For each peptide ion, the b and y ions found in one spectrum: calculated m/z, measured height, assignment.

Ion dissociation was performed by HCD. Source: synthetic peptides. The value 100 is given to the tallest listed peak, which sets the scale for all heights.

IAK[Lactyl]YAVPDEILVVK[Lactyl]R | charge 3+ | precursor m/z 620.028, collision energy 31
• 175.1190|11% (y1)
• 185.1284|2% (b2)
• 310.1761|1% (b5^2+)
• 343.7316|1% (y5^2+)
• 359.7103|1% (b6^2+)
• 375.2350|8% (y2)
• 385.2445|6% (b3)
• 400.2737|1% (y6^2+)
• 408.2367|2% (b7^2+)
• 474.3035|14% (y3)
• 530.2715|1% (b9^2+)
• 548.3079|1% (b4)
• 570.8348|2% (y9^2+)
• 573.3719|23% (y4)
• 586.8135|1% (b10^2+)
• 619.3450|48% (b5)
• 620.3690|100% (y10^2+)
• 686.4559|25% (y5)
• 718.4134|10% (b6)
• 799.5400|3% (y6)
• 815.4662|1% (b7)
• 928.5826|2% (y7)
• 930.4931|2% (b8)
• 1043.6095|4% (y8)
• 1059.5356|3% (b9)
• 1140.6624|2% (y9)
• 1172.6198|1% (b10)

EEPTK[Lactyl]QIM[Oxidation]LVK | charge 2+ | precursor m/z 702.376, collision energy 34
• 147.1128|75% (y1)
• 246.1812|21% (y2)
• 259.0925|28% (b2)
• 359.2653|15% (y3)
• 474.2834|7% (y7^2+)
• 506.3007|19% (y4)
• 524.8072|8% (y8^2+)
• 573.3336|100% (y9^2+)
• 619.3848|20% (y5)
• 747.4433|33% (y6)
• 947.5594|32% (y7)
• 1048.6071|24% (y8)
• 1145.6599|30% (y9)

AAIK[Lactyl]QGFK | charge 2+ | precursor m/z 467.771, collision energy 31
• 143.0815|62% (b2)
• 147.1128|34% (y1)
• 240.1343|1% (y4^2+)
• 256.1656|8% (b3)
• 294.1812|16% (y2)
• 340.1923|12% (y5^2+)
• 351.2027|24% (y3)
• 396.7343|39% (y6^2+)
• 432.2529|16% (y7^2+)
• 456.2816|4% (b4)
• 479.2613|38% (y4)
• 679.3774|100% (y5)
• 792.4614|85% (y6)
• 863.4985|14% (y7)

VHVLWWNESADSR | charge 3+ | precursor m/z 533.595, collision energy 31
• 175.1190|28% (y1)
• 224.6112|1% (y4^2+)
• 237.1346|44% (b2)
• 262.1510|100% (y2)
• 318.1868|3% (b5^2+)
• 336.2030|43% (b3)
• 377.1779|22% (y3)
• 389.6699|1% (y7^2+)
• 411.2265|8% (b6^2+)
• 448.2150|52% (y4)
• 449.2871|36% (b4)
• 468.2480|2% (b7^2+)
• 482.7096|2% (y8^2+)
• 532.7692|4% (b8^2+)
• 535.2471|72% (y5)
• 635.3664|26% (b5)
• 664.2897|42% (y6)
• 778.3326|27% (y7)
• 821.4457|21% (b6)
• 935.4886|8% (b7)
• 964.4119|1% (y8)
• 1150.4912|1% (y9)
• 1222.6003|1% (b10)

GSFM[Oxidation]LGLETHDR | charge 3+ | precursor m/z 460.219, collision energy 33
• 145.0608|12% (b2)
• 175.1190|52% (y1)
• 214.1060|20% (y3^2+)
• 264.6299|22% (y4^2+)
• 290.1459|24% (y2)
• 292.1292|8% (b3)
• 329.1512|7% (y5^2+)
• 385.6932|15% (y6^2+)
• 414.2039|46% (y7^2+)
• 427.2048|41% (y3)
• 439.1646|4% (b4)
• 470.7460|29% (y8^2+)
• 528.2525|76% (y4)
• 544.2637|12% (y9^2+)
• 617.7979|1% (y10^2+)
• 657.2951|79% (y5)
• 661.3139|1% (y11^2+)
• 770.3792|24% (y6)
• 827.4006|100% (y7)
• 940.4847|35% (y8)

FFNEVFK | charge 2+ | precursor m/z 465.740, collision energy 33
• 147.1128|32% (y1)
• 294.1812|100% (y2)
• 295.1441|9% (b2)
• 393.2496|30% (y3)
• 409.1870|5% (b3)
• 522.2922|14% (y4)
• 538.2296|5% (b4)
• 636.3351|92% (y5)
• 637.2980|2% (b5)
• 783.4036|77% (y6)

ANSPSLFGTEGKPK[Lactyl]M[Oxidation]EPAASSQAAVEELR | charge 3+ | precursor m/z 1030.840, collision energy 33
• 175.1190|30% (y1)
• 186.0873|41% (b2)
• 273.1194|24% (b3)
• 288.2030|21% (y2)
• 417.2456|21% (y3)
• 457.2041|7% (b5)
• 546.2882|15% (y4)
• 645.3566|18% (y5)
• 664.8439|11% (y13^2+)
• 716.3937|23% (y6)
• 787.4308|29% (y7)
• 915.4894|13% (y8)
• 951.4673|24% (y17^2+)
• 1002.5214|33% (y9)
• 1015.5148|9% (y18^2+)
• 1044.0255|18% (y19^2+)
• 1089.5535|53% (y10)
• 1108.5468|7% (y20^2+)
• 1159.0707|7% (y21^2+)
• 1160.5906|41% (y11)
• 1187.5814|41% (y22^2+)
• 1188.0629|61% (b23^2+)
• 1189.5848|7% (b12)
• 1231.6277|14% (y12)
• 1261.1156|28% (y23^2+)
• 1317.6576|7% (y24^2+)
• 1328.6804|100% (y13)
• 1361.1736|9% (y25^2+)
• 1409.7001|12% (y26^2+)
• 1457.7230|22% (y14)
• 1458.7002|14% (b28^2+)
• 1604.7584|6% (y15)
• 1901.9274|21% (y17)

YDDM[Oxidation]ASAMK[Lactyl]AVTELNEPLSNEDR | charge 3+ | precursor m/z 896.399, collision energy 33
• 175.1190|47% (y1)
• 279.0975|27% (b2)
• 394.1245|24% (b3)
• 415.7038|14% (y7^2+)
• 533.2314|8% (y4)
• 537.2465|87% (y9^2+)
• 620.2634|29% (y5)
• 733.3475|13% (y6)
• 830.4003|100% (y7)
• 959.4429|12% (y8)
• 1073.4858|25% (y9)

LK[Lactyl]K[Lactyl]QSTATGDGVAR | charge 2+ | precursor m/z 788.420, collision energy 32
• 175.1190|71% (y1)
• 246.1561|42% (y2)
• 314.2074|89% (b2)
• 402.2459|15% (y4)
• 424.2170|14% (y9^2+)
• 514.3235|44% (b3)
• 530.2877|6% (b9^2+)
• 574.2944|30% (y6)
• 587.8011|17% (b10^2+)
• 631.8204|37% (y12^2+)
• 675.3420|26% (y7)
• 746.3792|100% (y8)
• 847.4268|36% (y9)
• 934.4589|69% (y10)
• 1062.5175|96% (y11)
• 1262.6335|80% (y12)

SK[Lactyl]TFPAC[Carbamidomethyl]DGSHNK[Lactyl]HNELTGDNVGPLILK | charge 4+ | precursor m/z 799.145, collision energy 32
• 147.1128|30% (y1)
• 187.1441|4% (y3^2+)
• 260.1969|38% (y2)
• 288.1554|100% (b2)
• 292.2125|1% (y5^2+)
• 317.1658|1% (b5^2+)
• 373.2809|9% (y3)
• 389.2031|51% (b3)
• 432.6996|1% (b7^2+)
• 536.2715|2% (b4)
• 583.4178|7% (y5)
• 640.4392|33% (y6)
• 645.3495|3% (y17^3+)
• 687.7908|2% (b12^2+)
• 704.3614|6% (b6)
• 739.5076|8% (y7)
• 810.4412|1% (y15^2+)
• 830.7396|4% (y22^3+)
• 853.5505|8% (y8)
• 910.4993|1% (y16^2+)
• 968.5775|8% (y9)
• 1025.5990|19% (y10)
• 1079.5662|3% (y19^2+)
• 1084.9869|3% (b18^2+)
• 1108.0769|4% (y20^2+)
• 1126.6466|41% (y11)
• 1165.5905|8% (y21^2+)
• 1239.7307|9% (y12)
• 1368.7733|11% (y13)
• 1482.8163|3% (y14)

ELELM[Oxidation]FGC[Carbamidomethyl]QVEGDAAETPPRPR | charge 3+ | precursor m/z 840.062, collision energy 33
• 175.1190|24% (y1)
• 243.1339|100% (b2)
• 263.1664|4% (y4^2+)
• 272.1717|18% (y2)
• 311.6928|34% (y5^2+)
• 362.2166|24% (y6^2+)
• 372.1765|59% (b3)
• 485.2606|11% (b4)
• 497.7751|57% (y9^2+)
• 583.7993|35% (y11^2+)
• 622.3784|43% (y5)
• 648.3206|51% (y12^2+)
• 697.8548|41% (y13^2+)
• 723.4260|26% (y6)
• 761.8840|33% (y14^2+)
• 841.8994|17% (y15^2+)
• 852.4686|8% (y7)
• 870.4101|48% (y16^2+)
• 923.5057|5% (y8)
• 994.5428|54% (y9)
• 1109.5698|4% (y10)
• 1166.5913|13% (y11)
• 1295.6339|10% (y12)

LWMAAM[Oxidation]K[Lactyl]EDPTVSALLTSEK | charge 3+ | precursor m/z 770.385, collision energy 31
• 147.1128|26% (y1)
• 289.1632|100% (y5^2+)
• 300.1707|56% (b2)
• 363.1874|36% (y3)
• 424.7398|4% (y8^2+)
• 431.2112|20% (b3)
• 464.2351|10% (y4)
• 502.2483|4% (b4)
• 573.2853|9% (b5)
• 573.3243|7% (y11^2+)
• 577.3192|32% (y5)
• 690.4033|21% (y6)
• 720.3207|55% (b6)
• 761.4404|34% (y7)
• 848.4724|72% (y8)
• 947.5408|15% (y9)
• 1098.5317|9% (y19^2+)
• 1145.6412|13% (y11)
• 1164.5063|17% (b9)

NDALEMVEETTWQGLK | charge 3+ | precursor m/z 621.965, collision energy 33
• 147.1128|34% (y1)
• 230.0771|72% (b2)
• 260.1969|9% (y2)
• 301.1143|100% (b3)
• 317.2183|65% (y3)
• 366.7056|7% (y6^2+)
• 414.1983|32% (b4)
• 445.2769|44% (y4)
• 543.2409|53% (b5)
• 631.3562|80% (y5)
• 661.3265|3% (y11^2+)
• 674.2814|29% (b6)
• 732.4039|67% (y6)
• 773.3498|9% (b7)
• 833.4516|80% (y7)
• 902.3924|3% (b8)
• 962.4942|55% (y8)
• 1031.4351|2% (b9)
• 1091.5367|56% (y9)
• 1190.6052|11% (y10)
• 1321.6456|3% (y11)